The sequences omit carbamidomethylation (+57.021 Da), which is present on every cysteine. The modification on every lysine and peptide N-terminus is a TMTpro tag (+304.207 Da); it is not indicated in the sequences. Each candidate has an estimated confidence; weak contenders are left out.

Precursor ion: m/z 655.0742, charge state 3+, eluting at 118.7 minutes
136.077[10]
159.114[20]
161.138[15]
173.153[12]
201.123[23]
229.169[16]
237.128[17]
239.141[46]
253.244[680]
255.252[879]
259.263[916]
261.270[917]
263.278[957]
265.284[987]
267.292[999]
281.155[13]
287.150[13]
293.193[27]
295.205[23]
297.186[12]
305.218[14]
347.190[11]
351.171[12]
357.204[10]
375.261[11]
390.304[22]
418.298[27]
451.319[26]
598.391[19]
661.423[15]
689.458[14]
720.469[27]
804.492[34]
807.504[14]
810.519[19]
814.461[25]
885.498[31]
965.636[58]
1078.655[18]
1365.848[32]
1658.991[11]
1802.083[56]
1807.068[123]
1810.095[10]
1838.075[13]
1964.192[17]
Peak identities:
y1 +K	451.319
y2 +F	598.391
y4 +SE	814.461
y5 +A	885.498
b1 +L	418.298
a1	390.304
Proposed peptides: {"LKDIASEFK": "90%"}
Chemical formula: C72[13C]21H154N14[15N]6O24
Share of listed intensity explained: 2%
Bond coverage: 5 of 8
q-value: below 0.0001

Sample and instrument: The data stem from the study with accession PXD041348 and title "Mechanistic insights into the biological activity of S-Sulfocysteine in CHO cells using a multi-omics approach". The sample is from Cricetulus griseus. Enzymatic digestion was performed using trypsin. The data come from timsTOF Pro.